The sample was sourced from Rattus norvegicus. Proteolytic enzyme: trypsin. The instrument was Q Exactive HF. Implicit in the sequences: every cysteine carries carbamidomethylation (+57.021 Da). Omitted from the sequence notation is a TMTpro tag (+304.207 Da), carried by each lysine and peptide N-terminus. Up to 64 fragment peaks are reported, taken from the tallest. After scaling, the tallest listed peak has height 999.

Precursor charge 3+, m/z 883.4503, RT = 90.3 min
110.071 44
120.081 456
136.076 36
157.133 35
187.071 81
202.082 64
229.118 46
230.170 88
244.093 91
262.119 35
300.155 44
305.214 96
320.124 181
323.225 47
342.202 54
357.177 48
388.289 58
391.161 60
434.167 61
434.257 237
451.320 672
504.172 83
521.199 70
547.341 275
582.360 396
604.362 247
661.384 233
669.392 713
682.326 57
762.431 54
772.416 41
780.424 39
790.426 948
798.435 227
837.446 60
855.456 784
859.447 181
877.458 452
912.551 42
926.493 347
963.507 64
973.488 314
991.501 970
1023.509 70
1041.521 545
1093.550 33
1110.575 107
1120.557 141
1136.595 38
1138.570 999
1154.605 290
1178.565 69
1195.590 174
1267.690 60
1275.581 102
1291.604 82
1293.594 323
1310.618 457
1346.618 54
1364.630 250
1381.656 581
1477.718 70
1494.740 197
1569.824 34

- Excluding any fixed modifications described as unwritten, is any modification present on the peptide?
  No, none.

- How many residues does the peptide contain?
  Number of residues: 20.

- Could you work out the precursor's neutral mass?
  It comes to 2647.329 Da, via (m/z − 1.00728) × 3.

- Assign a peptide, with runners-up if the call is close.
  ELGGESNFGDALLDAGESMK
Conf.: 99%
Lower-ranked matches: n/a

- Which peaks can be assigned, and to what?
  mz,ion
451.320,y1
582.360,y2
669.392,y3
798.435,y4
855.456,y5
926.493,y6
1041.521,y7
1154.605,y8
1267.690,y9
434.257,b1
547.341,b2
604.362,b3
661.384,b4
790.426,b5
877.458,b6
991.501,b7
1138.570,b8
1195.590,b9
1310.618,b10
1381.656,b11
1494.740,b12
780.424,y4-H2O
837.446,y5-H2O
1023.509,y7-H2O
1136.595,y8-H2O
772.416,b5-H2O
859.447,b6-H2O
973.488,b7-H2O
1120.557,b8-H2O
1178.565,b9-NH3
1293.594,b10-NH3
1364.630,b11-NH3
1477.718,b12-NH3
762.431,a5
963.507,a7
1110.575,a8
187.071,int GE
202.082,int SN
229.118,int LD
244.093,int GGE
262.119,int NF
300.155,int DAL
320.124,int FGD
342.202,int LLD
357.177,int LGGE
391.161,int FGDA
434.167,int NFGD
120.081,imm. F
305.214,intact tag

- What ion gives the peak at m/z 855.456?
  m/z 855.456 is labelled y5, which refers to the last 5 residues (GESMK), charge 1+.

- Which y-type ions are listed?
  y1, y2, y3, y4, y5, y6, y7, y8 and y9.

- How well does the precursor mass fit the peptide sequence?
  Error in ppm: -0.2 (calculated m/z 883.4505).